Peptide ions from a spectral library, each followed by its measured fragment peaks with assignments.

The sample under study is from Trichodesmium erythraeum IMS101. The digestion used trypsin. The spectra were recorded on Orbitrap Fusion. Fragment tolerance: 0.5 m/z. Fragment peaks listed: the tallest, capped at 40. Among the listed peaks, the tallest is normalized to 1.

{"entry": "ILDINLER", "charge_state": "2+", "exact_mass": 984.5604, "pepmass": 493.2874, "mz_array": [129.13, 130.13, 136.05, 137.04, 137.58, 175.10, 199.14, 200.11, 201.13, 227.09, 228.05, 229.00, 267.07, 268.06, 316.11, 333.12, 342.19, 343.12, 417.15, 430.18, 462.15, 514.16, 530.68, 531.17, 532.19, 575.24, 576.26, 644.32, 645.26, 690.22, 691.24, 692.25, 742.29, 759.30, 759.74, 760.31, 761.29, 837.31, 872.33, 873.39], "intensity_array": [0.042, 0.041, 0.049, 0.049, 0.061, 0.183, 0.345, 0.084, 0.090, 0.065, 0.076, 0.072, 0.131, 0.049, 0.059, 0.081, 0.080, 0.074, 0.069, 0.044, 0.053, 0.090, 0.043, 0.199, 0.050, 0.131, 0.060, 0.403, 0.093, 0.317, 0.099, 0.079, 0.073, 1.000, 0.047, 0.454, 0.048, 0.066, 0.330, 0.143], "ion": ["", "", "", "", "", "y1+", "a2+", "", "", "b2+", "", "", "", "", "", "", "b3+", "", "y3+", "", "", "y4-NH3+", "", "y4+", "y4+ M+1", "", "", "y5+", "y5+ M+1", "", "", "", "y6-NH3+", "y6+", "", "", "", "", "y7+", "y7+ M+1"]}
Estimated probability: 99%